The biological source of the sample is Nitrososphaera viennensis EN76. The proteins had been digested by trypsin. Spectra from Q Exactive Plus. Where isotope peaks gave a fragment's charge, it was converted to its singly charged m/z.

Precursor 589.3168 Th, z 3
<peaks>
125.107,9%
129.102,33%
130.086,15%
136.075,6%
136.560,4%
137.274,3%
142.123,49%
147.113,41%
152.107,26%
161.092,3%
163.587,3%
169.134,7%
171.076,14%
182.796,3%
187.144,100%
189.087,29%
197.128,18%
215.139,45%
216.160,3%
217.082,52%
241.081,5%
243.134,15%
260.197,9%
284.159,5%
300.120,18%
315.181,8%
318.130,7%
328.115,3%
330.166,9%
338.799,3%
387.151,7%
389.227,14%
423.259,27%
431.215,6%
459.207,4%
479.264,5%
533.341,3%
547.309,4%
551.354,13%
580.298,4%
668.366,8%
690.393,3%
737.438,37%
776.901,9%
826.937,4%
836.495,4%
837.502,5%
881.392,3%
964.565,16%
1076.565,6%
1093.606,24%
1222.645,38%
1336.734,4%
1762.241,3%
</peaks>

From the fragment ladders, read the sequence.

The 3+ precursor at m/z 589.3168 corresponds to a neutral mass of 1764.929 Da.

y ladder (C-terminus first), start = water + proton (19.018):
y1 147.113: +128.095 = K
y2 260.197: +113.084 = L/I
y3 423.259: +163.062 = Y
y4 551.354: +128.095 = K
y5 737.438: +186.084 = W
y6 836.495: +99.057 = V
y7 964.565: +128.070 = Q
y8 1093.606: +129.041 = E
y9 1222.645: +129.039 = E
The gap from the last y ion to the whole peptide (MH+) is 543.29, which corresponds to unidentified residues

b ladder, read from the N-terminal end, beginning with a proton (1.007):
b2 215.139: +214.132 = possibly L/I + T (order not shown)
b4 431.215: +216.076 = possibly D + T, or E + S (order not shown)

Between the cleavages of b 431.215 and y 1222.645, by the precursor mass: 113.08 = L/I

Result: [214.132][216.076]LEEQVWKYLK, incomplete where a mass is shown. L = Leu or Ile.

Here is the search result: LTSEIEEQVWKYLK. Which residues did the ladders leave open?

Gap 214.132 -> LT (214.132)
Gap 216.076 -> SE (216.075)
Calculated mass 1764.930 Da; observed 1764.929 Da.

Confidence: confident, 99%
Peak annotations:
129.10  y1-18
130.09  y1-17
136.08  Imm-Y
147.11  y1
161.09  int(TS-28)
171.08  int(TS-18)
187.14  a2
189.09  int(TS)
197.13  b2-18
215.14  b2
217.08  int(SE)
243.13  int(EI)
260.20  y2
284.16  b3-18
300.12  int(TSE-18)
315.18  int(WK)
318.13  int(TSE)
330.17  int(SEI)
387.15  int(EEQ)
423.26  y3
431.22  b4
459.21  int(SEIE)
533.34  y4-18
547.31  y8(2+)
551.35  y4
668.37  y10(2+)
737.44  y5
826.94  y13(2+)
836.50  y6
964.57  y7
1076.57  y8-17
1093.61  y8
1222.65  y9